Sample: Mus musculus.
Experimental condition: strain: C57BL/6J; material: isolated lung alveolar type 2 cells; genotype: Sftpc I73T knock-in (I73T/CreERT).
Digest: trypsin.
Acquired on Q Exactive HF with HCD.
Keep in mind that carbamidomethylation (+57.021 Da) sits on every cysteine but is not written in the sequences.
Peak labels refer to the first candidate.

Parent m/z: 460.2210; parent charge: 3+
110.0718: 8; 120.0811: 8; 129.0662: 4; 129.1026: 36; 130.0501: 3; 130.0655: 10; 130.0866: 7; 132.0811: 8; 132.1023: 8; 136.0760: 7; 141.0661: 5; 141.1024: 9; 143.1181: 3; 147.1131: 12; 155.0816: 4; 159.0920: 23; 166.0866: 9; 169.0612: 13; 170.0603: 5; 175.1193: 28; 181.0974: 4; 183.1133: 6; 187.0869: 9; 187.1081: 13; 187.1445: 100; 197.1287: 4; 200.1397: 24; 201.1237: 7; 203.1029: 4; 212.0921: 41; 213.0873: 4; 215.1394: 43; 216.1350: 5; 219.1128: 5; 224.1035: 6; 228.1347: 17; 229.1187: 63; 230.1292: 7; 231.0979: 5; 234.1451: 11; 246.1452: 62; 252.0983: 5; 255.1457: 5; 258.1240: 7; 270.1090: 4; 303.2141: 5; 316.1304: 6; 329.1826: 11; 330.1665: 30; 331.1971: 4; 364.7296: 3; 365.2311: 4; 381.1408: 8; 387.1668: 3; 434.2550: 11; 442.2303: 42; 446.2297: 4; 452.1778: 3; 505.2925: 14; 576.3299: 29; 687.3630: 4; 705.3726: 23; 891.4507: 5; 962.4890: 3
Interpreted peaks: 159.0920 is immonium W; 169.0612 is b2-H2O; 175.1193 is y1; 270.1090 is b3-H2O; 303.2141 is y2; 434.2550 is y3; 446.2297 is y7++; 505.2925 is y4; 576.3299 is y5; 687.3630 is y6-H2O; 705.3726 is y6; 891.4507 is y7; 962.4890 is y8
Possible sequences:
#1 EGTEAWEAAMKR - 99%
Modifications: none
Formula: C58H91N17O20S
Calculated monoisotopic mass: 1377.6347 Da
Explained intensity: 19%
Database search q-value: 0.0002
Source protein: Cytoplasmic dynein 1 heavy chain 1 (Dync1h1, Q9JHU4)
Location: 539-550
Protein's organism: Mus musculus
Neutral mass: 1377.641 Da
Residues whose order the peaks leave open: E1-E4